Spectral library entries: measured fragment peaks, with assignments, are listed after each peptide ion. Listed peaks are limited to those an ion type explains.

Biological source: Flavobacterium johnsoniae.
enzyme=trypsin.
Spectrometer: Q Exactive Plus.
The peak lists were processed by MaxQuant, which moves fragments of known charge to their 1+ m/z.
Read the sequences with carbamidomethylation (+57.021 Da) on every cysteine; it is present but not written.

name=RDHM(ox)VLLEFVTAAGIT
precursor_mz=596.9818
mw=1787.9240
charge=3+
       mz Rel. Int.       ion
=============================
  143.081      0.01   int(AA)
  143.117      0.05 int(GI-CO)
  171.113      0.01   int(GI)
  173.092      0.02   int(TA)
  215.139      0.03    y2-H2O
  233.148      0.01        y2
  243.134      0.01   int(LE)
  272.161      0.03    y3-H2O
  278.618      0.03      b4++
  390.203      0.01  int(LEF)
  570.283      0.03  b9-H2O++
  655.297      0.09        b5
  740.385      0.04        a6
  750.391      0.01     b13++
  768.380      0.18        b6
  881.470      0.06        b7
  946.506      0.02  b8-CH4SO
 1010.510      0.78        b8
 1129.583      0.11        a9
 1157.576      0.82        b9
 1228.649      0.05       a10
 1256.644      0.29       b10
 1339.681      1.00   b11-H2O
 1357.694      0.25       b11
 1410.721      0.26   b12-H2O
$$$$
Certainty: near certain, 98%